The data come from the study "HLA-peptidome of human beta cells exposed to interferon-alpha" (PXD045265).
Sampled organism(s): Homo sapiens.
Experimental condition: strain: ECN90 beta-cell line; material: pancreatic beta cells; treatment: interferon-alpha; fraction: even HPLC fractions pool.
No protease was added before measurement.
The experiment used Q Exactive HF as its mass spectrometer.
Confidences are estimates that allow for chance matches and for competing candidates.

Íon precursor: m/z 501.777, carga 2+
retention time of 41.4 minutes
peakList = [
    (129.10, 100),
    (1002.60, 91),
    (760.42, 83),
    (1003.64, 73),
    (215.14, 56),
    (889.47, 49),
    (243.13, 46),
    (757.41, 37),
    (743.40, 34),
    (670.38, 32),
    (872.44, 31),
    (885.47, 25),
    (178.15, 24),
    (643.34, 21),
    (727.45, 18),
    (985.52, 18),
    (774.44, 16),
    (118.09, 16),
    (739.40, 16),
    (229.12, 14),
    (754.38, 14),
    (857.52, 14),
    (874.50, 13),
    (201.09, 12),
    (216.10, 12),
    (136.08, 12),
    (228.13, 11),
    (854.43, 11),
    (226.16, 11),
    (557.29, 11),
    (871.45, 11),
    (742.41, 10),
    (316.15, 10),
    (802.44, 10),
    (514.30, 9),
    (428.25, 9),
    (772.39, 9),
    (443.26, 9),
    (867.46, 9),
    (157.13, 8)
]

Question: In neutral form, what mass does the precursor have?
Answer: Mass (neutral) 1001.539 Da, computed as (m/z − 1.00728) × 2.

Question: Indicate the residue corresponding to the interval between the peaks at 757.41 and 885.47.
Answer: The residue mass of glutamine (Q) is 128.06, which matches the gap of 128.06.

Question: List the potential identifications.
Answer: LEEKGLSQV, confident, 99%

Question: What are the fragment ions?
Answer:
118.09  y1+
215.14  a2+
216.10  int. SQ
228.13  y2-H2O+
229.12  y2-NH3+
243.13  b2+
316.15  y3-NH3+
428.25  y4-H2O+
557.29  b5+
670.38  b6+
739.40  b7-H2O+
742.41  y7-H2O+
743.40  y7-NH3+
757.41  b7+
760.42  y7+
867.46  b8-H2O+
871.45  y8-H2O+
872.44  y8-NH3+
885.47  b8+
889.47  y8+